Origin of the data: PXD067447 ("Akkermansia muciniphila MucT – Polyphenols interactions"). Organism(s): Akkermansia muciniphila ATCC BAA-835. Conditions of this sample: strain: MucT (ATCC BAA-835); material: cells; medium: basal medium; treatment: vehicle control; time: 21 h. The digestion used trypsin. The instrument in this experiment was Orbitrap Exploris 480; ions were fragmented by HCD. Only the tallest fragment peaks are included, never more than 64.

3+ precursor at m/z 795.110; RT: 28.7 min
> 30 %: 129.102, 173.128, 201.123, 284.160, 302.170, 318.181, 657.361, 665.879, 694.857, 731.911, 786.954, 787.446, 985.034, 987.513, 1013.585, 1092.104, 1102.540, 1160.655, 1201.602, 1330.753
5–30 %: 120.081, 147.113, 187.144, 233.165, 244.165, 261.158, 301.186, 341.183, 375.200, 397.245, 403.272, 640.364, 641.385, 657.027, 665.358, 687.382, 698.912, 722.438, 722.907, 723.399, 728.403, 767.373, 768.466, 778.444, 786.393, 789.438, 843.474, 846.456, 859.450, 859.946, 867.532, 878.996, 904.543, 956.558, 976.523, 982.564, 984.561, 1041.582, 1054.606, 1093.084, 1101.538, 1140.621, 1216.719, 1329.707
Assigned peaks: 129.102 is y1-H2O; 147.113 is y1; 173.128 is a2; 201.123 is b2; 244.165 is y2; 284.160 is b3-H2O; 301.186 is y3; 302.170 is b3; 341.183 is internal PDK; 397.245 is b4-H2O; 640.364 is internal PDKVTV; 641.385 is b12++; 657.361 is y6; 665.358 is y13++; 698.912 is b13++; 728.403 is y21+++; 789.438 is precursor-NH3+++; 843.474 is y8; 878.996 is y17++; 976.523 is y19-NH3++; 985.034 is y19++; 987.513 is y10; 1041.582 is y20++; 1054.606 is b10; 1092.104 is y21++; 1102.540 is y11; 1201.602 is y12; 1329.707 is y13
Likeliest peptide: SITLPDKVTVKVN[Deamidated]GSSVQVEGPK, very high
Modified residues: deamidation on N13 | Chemical formula: C104H179N27O36 | Theoretical neutral mass: 2382.3006 Da | Share of listed intensity explained: 49% | Bonds covered: 13 of 22 | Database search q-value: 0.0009 | Source protein: Large ribosomal subunit protein uL6 (rplF, B2UQM5) | Precursor neutral mass: 2382.308 Da